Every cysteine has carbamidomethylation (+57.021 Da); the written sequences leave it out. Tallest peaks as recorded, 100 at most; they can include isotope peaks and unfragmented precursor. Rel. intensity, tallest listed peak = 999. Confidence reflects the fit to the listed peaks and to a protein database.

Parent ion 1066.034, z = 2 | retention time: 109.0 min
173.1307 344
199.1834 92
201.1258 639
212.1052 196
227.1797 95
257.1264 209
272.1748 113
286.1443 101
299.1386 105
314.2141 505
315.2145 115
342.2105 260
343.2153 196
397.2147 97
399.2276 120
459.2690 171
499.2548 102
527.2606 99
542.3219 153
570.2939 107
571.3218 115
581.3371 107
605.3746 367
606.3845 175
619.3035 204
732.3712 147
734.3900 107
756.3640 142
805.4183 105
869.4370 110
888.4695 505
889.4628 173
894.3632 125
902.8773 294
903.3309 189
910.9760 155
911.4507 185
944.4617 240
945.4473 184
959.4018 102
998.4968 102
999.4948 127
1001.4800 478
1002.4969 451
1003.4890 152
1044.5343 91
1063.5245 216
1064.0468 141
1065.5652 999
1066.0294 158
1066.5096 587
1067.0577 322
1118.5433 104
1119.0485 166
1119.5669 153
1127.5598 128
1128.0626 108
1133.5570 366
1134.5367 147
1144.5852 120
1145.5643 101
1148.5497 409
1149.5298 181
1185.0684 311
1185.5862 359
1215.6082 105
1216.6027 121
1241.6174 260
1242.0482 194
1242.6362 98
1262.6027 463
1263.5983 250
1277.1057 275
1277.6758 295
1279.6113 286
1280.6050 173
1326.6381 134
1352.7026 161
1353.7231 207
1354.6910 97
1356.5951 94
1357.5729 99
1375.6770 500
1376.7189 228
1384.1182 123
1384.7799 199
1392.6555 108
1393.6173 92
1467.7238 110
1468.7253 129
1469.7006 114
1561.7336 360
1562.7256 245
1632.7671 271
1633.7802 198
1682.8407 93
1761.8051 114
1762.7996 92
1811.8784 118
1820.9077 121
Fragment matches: 272.17 = y2 | 571.32 = y5 | 734.39 = y6 | 888.47 = y8 | 1002.50 = y9 | 1133.56 = y10 | 1262.60 = y11 | 1375.68 = y12 | 1561.73 = y13 | 1632.77 = y14 | 1761.81 = y15 | 257.13 = b3 | 499.25 = b5 | 570.29 = b6 | 756.36 = b7 | 869.44 = b8 | 998.50 = b9 | 1066.03 = parent^2+ | 999.49 = b9 isotope | 1263.60 = y11 isotope | 1562.73 = y13 isotope | 1633.78 = y14 isotope | 1762.80 = y15 isotope
Interpretation: AGQLEAWLEMNPGYEVAPR
Certainty: confident, 99%
Modified residues: none
Formula: C95H143N25O29S
Intensity explained: 25%
Backbone bonds with an ion: 12 of 18
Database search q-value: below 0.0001
Measured neutral mass: 2130.053 Da
Order taken from the database: A1-Q3, P12-G13, E15-A17, P18-R19

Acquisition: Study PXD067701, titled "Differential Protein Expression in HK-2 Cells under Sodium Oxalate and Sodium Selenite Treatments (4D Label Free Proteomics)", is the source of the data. The origin of the sample is Homo sapiens. Conditions of this sample: strain: HK-2; material: cells. The protease here was trypsin. Acquisition: HCD on Q Exactive.